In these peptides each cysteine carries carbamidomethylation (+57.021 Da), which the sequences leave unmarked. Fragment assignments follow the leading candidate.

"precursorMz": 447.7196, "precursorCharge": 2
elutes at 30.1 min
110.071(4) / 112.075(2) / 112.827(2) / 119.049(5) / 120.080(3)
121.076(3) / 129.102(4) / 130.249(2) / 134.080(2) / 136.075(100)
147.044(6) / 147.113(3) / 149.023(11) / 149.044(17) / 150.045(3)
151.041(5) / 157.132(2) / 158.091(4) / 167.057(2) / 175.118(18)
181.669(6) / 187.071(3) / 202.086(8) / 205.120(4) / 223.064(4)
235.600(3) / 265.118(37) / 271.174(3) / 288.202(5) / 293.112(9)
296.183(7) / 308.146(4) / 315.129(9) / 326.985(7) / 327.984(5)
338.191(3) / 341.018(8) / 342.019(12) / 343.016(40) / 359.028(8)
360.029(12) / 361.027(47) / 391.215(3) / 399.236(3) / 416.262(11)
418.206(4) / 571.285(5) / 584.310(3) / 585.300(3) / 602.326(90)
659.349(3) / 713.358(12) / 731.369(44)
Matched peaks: 175.118 -> y1 +R | 288.202 -> y2 +I | 416.262 -> y3 +Q | 602.326 -> y5 +GE | 731.369 -> y6 +E | 293.112 -> b2 +YE | 158.091 -> y1-17 | 271.174 -> y2-17 | 399.236 -> y3-17 | 584.310 -> y5-18 | 585.300 -> y5-17 | 713.358 -> y6-18 | 265.118 -> a2 | 187.071 -> EG internal | 315.129 -> GEQ internal | 136.075 -> immonium Y
Assignment: YEGEQIR
Confidence in the match: 99%
Modified residues: none
Molecular formula: C38H59N11O14
Calculated mass: 893.4243 Da
Error: +0.4 ppm
Share of listed intensity explained: 57%
Bonds covered: 5 of 6
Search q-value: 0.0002
From protein: Large ribosomal subunit protein uL6 (rplF, P9WH81)
Organism: Mycobacterium tuberculosis
Observed mass: 893.425 Da
Residues whose order the peaks leave open: G3-E4

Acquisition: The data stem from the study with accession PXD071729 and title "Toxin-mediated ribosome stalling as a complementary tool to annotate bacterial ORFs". This sample is of Mycobacterium tuberculosis H37Rv origin. Proteins were digested with trypsin. The instrument in this experiment was Orbitrap Eclipse.